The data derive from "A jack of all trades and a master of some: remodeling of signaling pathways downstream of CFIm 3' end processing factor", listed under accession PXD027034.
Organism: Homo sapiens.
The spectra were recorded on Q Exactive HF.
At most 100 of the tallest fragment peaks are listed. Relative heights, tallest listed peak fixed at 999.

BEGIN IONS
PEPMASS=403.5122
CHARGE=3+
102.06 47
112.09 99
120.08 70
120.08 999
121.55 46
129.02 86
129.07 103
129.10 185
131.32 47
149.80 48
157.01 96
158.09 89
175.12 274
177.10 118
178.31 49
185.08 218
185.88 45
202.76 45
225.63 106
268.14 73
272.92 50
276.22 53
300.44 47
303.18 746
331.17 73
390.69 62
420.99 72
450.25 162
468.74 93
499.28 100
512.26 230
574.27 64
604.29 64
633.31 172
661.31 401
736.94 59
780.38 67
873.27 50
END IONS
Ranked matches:
#1 SSRFS[+79.9663]GGFGAR: 99%
Formula: C48H74N17O18P; Monoisotopic mass: 1207.5135 Da; Explained intensity: 69%; Bond coverage: 4 of 10; Source protein: ATP-dependent RNA helicase DDX3X (DDX3X, O00571); Species: Homo sapiens; Order not shown by the fragments: S1-R3, F4-G7, G9-A10
Fragment matches:
- Imm-F, 120.08
- y3, 303.18
- b7-98, 661.31
- y1, 175.12
- y10-98^2, 512.26
- y7-98, 633.31
- y4, 450.25
- y4^2, 225.63
- internal GA, 129.07
- Imm-R-17, 112.09
- y9-98^2, 468.74
- y1-17, 158.09
- b3, 331.17
- y8-98, 780.38
- b6-98, 604.29
- y8-98^2, 390.69